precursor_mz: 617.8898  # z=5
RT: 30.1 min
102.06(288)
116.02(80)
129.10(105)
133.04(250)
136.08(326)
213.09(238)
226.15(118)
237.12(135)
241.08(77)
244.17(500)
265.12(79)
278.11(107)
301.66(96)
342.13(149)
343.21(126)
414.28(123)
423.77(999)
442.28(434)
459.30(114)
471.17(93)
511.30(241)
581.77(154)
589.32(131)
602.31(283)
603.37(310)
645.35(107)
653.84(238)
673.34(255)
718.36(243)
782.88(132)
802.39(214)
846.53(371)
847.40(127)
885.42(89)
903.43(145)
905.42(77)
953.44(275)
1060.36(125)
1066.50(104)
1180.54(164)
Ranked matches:
  RVSVC[Carbamidomethyl]AETYNPDEEEEDTDPRVIHPK (99%)
Modifications: carbamidomethylation on C5
Molecular formula: C129H201N37O49S
Monoisotopic mass: 3084.4095 Da
Precursor error: +1.0 ppm
Intensity explained: 91%
Backbone bonds with an ion: 15 of 25
From protein: cAMP-dependent protein kinase type II-alpha regulatory subunit (PRKAR2A, P13861)
Species: Homo sapiens
Measured neutral mass: 3084.413 Da
Residues the ladder does not order: R1-S3, P11-D12, D17-D19, P20-H24, P25-K26
Ions assigned: {"423.77": "y7^2", "244.17": "y2", "442.28": "b4", "846.53": "y7", "136.08": "imm Y", "603.37": "internal-PRVIH", "102.06": "imm E", "602.31": "b5", "953.44": "y16^2", "673.34": "b6", "133.04": "imm C(cam)", "718.36": "y12^2", "653.84": "y11^2", "213.09": "internal-PD", "802.39": "b7", "1180.54": "b10", "581.77": "b10-H2O^2", "342.13": "internal-PDE", "903.43": "b8", "237.12": "internal-TY-CO", "782.88": "y13^2", "589.32": "y10^2", "847.40": "y14^2", "343.21": "b3", "414.28": "a4", "226.15": "y2-H2O", "645.35": "a6", "278.11": "internal-YN", "129.10": "y1-H2O", "1066.50": "b9", "301.66": "b5^2", "471.17": "internal-PDEE", "885.42": "b8-H2O", "265.12": "internal-TY"}

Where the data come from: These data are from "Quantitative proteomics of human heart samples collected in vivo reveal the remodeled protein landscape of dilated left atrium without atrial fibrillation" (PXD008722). The sample originates from Homo sapiens. Sample conditions: material: right atrium biopsy; clinical group: mitral valve regurgitation; fraction: 2. Cleavage enzyme: trypsin. Spectra were acquired by HCD fragmentation; the instrument was Q Exactive.